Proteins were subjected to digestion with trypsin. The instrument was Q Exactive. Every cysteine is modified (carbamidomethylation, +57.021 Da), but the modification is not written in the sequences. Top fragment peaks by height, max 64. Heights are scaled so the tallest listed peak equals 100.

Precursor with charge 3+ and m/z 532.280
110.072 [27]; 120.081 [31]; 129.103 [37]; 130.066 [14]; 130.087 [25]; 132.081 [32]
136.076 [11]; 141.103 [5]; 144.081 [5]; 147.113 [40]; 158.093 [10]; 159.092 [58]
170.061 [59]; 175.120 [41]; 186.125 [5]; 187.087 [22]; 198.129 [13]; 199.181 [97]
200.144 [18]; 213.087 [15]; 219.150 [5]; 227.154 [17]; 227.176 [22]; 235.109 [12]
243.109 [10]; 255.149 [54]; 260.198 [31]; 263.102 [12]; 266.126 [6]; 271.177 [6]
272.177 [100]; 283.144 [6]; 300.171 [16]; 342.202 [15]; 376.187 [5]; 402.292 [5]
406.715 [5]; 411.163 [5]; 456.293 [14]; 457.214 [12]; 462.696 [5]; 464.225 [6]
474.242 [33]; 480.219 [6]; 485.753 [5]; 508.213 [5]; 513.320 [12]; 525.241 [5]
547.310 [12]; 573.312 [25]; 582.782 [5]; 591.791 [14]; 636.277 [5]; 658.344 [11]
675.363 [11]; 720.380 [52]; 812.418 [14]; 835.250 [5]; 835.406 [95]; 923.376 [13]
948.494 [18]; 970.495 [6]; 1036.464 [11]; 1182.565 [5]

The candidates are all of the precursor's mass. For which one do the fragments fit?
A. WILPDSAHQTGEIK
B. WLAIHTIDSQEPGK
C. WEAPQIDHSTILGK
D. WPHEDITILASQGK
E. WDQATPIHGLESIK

It's A: WILPDSAHQTGEIK.

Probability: 0.99
Peaks accounted for: 272.177 a2 | 159.092 immonium W | 147.113 y1 | 129.103 y1-H2O | 260.198 y2 | 110.072 immonium H | 130.087 y1-NH3 | 300.171 b2 | 812.418 y7 | 591.791 y11++ | 547.310 y5 | 675.363 y6 | 658.344 y6-NH3 | 970.495 y9 | 636.277 int PDSAHQ | 485.753 y9++ | 582.782 y11-H2O++ | 406.715 y7++ | 508.213 int PDSAH | 1182.565 y11 | 411.163 int DSAH